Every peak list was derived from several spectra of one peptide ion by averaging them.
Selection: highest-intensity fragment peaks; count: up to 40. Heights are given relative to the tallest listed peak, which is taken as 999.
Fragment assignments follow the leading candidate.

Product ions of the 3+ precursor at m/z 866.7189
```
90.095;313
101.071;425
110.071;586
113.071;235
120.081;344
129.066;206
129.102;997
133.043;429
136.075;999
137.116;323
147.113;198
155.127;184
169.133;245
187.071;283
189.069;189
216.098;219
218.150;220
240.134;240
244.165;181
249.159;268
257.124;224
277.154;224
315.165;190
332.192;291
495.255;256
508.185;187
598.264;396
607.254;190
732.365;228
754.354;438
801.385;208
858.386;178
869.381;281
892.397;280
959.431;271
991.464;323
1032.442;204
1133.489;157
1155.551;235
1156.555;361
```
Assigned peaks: y1+ = 147.11, y2+ = 218.15, y3+ = 332.19, y4+ = 495.26, y5+ = 598.26, y7+ = 754.35, y8+ = 869.38, y9+ = 1032.44, y10+ = 1133.49, b2+ = 129.07, b3+ = 257.12, b7+ = 732.37, b8+ = 892.40, b9+ = 991.46, y1-H2O+ = 129.10, y3-NH3+ = 315.17, a2+ = 101.07, internal-TN = 216.10, internal-PSYC[Carbamidomethyl] = 508.19, internal-PSYC[Carbamidomethyl]V = 607.25, imm(C(cam)) = 133.04, imm(Y) = 136.08
Sequence: AGQKPSYC[Carbamidomethyl]VVTNC[Carbamidomethyl]TYDGVCYNAK
Conf.: 99%
Alternatives: none found
Theoretical neutral mass: 2597.1349 Da | Organism: Escherichia coli | Stretches of unproven order: A1-G2, K4-Y7, V10-C13, G17-V18

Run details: In terms of species, the sample is from Escherichia coli. Tandem mass spectra were obtained by HCD.